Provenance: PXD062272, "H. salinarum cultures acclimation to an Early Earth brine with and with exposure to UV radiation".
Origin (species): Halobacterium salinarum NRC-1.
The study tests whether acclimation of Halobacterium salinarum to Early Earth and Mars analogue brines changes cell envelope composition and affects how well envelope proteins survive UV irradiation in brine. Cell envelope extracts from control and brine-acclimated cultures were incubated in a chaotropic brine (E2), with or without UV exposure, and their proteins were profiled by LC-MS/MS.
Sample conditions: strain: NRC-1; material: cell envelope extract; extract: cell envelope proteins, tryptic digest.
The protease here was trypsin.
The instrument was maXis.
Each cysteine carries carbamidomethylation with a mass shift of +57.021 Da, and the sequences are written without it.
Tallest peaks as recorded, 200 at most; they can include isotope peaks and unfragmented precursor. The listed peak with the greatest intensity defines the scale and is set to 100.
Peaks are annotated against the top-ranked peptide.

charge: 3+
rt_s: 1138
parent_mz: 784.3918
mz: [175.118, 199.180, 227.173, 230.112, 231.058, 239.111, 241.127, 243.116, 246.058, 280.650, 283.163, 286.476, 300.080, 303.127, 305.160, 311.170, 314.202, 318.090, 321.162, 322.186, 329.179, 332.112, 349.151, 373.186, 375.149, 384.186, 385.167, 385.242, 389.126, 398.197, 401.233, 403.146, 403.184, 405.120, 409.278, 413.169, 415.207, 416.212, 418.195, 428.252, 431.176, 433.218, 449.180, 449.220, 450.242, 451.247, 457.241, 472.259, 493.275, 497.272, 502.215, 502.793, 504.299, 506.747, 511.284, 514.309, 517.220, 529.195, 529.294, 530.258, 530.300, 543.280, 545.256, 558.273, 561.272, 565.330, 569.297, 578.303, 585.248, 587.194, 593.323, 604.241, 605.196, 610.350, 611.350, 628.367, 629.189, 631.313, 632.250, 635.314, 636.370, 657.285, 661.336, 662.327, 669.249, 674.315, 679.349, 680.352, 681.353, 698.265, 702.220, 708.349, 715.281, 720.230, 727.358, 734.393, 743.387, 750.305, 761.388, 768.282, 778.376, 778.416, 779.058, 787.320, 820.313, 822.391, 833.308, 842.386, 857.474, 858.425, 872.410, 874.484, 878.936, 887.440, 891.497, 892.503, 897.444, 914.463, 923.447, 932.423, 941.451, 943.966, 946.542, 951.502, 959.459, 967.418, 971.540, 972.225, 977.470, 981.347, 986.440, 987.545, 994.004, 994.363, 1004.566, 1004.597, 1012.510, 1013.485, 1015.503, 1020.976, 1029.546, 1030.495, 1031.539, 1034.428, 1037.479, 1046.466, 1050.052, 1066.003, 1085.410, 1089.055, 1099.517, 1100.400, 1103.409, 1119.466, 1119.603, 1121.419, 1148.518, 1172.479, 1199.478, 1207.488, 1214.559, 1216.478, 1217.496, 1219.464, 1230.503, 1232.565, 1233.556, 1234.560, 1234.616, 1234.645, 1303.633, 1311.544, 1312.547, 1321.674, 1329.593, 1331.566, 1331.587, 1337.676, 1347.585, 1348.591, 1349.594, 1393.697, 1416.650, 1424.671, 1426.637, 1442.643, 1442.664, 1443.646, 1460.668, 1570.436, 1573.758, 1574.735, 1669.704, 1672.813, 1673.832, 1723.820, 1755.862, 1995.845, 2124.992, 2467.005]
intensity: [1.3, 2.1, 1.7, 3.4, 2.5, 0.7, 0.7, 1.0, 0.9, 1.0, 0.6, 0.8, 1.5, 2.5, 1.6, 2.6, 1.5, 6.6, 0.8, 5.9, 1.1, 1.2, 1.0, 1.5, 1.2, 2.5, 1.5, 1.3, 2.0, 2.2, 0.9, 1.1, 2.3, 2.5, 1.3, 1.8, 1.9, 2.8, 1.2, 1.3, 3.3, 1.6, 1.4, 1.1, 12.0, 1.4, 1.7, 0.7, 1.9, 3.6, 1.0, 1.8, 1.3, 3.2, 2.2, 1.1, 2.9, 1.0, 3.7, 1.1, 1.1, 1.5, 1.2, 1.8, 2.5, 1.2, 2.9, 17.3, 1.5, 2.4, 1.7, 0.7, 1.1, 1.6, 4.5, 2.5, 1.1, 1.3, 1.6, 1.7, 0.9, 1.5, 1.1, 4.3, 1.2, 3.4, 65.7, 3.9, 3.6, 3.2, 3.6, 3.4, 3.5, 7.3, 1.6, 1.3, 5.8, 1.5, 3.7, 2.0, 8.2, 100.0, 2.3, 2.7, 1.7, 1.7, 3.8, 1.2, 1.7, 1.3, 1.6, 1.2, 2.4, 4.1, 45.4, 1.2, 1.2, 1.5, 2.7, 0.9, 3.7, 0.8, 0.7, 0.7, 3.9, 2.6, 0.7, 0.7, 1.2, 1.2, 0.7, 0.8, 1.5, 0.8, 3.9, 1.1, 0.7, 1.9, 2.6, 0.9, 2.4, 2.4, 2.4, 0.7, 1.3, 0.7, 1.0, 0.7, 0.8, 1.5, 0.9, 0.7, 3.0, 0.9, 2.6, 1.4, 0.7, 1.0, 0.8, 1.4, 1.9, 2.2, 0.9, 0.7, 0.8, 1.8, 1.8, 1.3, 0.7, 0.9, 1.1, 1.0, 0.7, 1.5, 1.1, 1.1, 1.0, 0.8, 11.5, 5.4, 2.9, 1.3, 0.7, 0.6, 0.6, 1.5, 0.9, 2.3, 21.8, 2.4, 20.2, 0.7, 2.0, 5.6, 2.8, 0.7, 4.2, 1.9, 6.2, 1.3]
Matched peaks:
y1 +R 175.118
y2 +F 322.186
y3 +Q 450.242
y4 +Q 578.303
y5 +T 679.349
y6 +V 778.416
y7 +I 891.497
y8 +L 1004.597
y8++ 502.793
y9 +D 1119.603
y10 +D 1234.645
y11 +S 1321.674
y11++ 661.336
y15 1723.820
y19 2124.992
b2 +IL 227.173
b3 +S 314.202
b4 +N 428.252
b5 +T 529.294
b6 +V 628.367
b7 +D 743.387
b8 +D 858.425
b9 +T 959.459
b10 +A 1030.495
b12 +SD 1232.565
b13 +D 1347.585
b14 +L 1460.668
b15 +I 1573.758
b16 +V 1672.813
y2-NH3 305.160
y3-NH3 433.218
y4-NH3 561.272
y5-NH3 662.327
y6-NH3 761.388
y7-NH3 874.484
y8-NH3 987.545
b5-H2O 511.284
b6-H2O 610.350
b9-H2O 941.451
b10-NH3 1013.485
b11-H2O 1099.517
b12-H2O 1214.559
b13-H2O 1329.593
b14-H2O 1442.664
b14-NH3 1443.646
b17-H2O 1755.862
a2 199.180
parent-H2O+++ 778.376
internal TQ 230.112
internal DD 231.058
internal SDD-H2O 300.080
internal SNT 303.127
internal VTQ-H2O 311.170
internal SDD 318.090
internal VTQ 329.179
internal DTAS 375.149
internal ASDD 389.126
internal DDTA 403.146
internal LSNT 416.212
internal TVDD 431.176
internal VTQQ 457.241
y3 isotope 451.247
b5 isotope 530.300
y5 isotope 680.352
y7 isotope 892.503
b13 isotope 1348.591
b13 2nd isotope 1349.594
Ranking:
  ILSNTVDDTASDDLIVTQQFR (confidence 0.99)
Elemental formula: C100H163N27O38 | Calculated mass: 2350.1652 Da | Intensity explained: 67% | Protein's organism: Halobacterium salinarum | Observed mass: 2350.154 Da